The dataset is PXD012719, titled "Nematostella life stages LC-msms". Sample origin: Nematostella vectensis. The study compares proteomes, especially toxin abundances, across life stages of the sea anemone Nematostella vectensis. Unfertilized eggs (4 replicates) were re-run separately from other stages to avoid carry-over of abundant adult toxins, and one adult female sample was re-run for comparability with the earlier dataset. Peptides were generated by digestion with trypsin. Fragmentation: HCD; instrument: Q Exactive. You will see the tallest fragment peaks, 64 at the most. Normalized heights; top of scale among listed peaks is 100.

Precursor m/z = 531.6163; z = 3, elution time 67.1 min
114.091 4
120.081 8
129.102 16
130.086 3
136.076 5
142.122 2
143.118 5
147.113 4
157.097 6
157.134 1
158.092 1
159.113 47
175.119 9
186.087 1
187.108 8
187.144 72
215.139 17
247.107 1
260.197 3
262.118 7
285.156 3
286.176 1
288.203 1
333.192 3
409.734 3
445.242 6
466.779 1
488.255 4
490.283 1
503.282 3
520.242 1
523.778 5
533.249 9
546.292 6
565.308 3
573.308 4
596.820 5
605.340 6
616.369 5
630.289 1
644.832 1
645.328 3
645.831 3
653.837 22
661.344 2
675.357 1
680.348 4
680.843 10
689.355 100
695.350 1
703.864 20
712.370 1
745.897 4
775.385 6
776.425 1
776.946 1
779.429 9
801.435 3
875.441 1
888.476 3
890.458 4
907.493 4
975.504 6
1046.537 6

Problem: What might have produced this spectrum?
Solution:
#1 SVGGFVASLNKPC(cam)TR, probability 90%

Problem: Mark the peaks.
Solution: 120.081 [immonium F] | 158.092 [y1-NH3+] | 159.113 [a2+] | 175.119 [y1+] | 187.108 [b2+] | 262.118 [internal-GGF] | 488.255 [y8++] | 523.778 [y9++] | 533.249 [y4+] | 573.308 [y10++] | 661.344 [y5+] | 675.357 [y12++] | 695.350 [y13-NH3++] | 703.864 [y13++] | 775.385 [y6+] | 888.476 [y7+] | 975.504 [y8+] | 1046.537 [y9+]

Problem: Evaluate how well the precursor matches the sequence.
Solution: The expected m/z is 531.6120, making the error +8.2 ppm.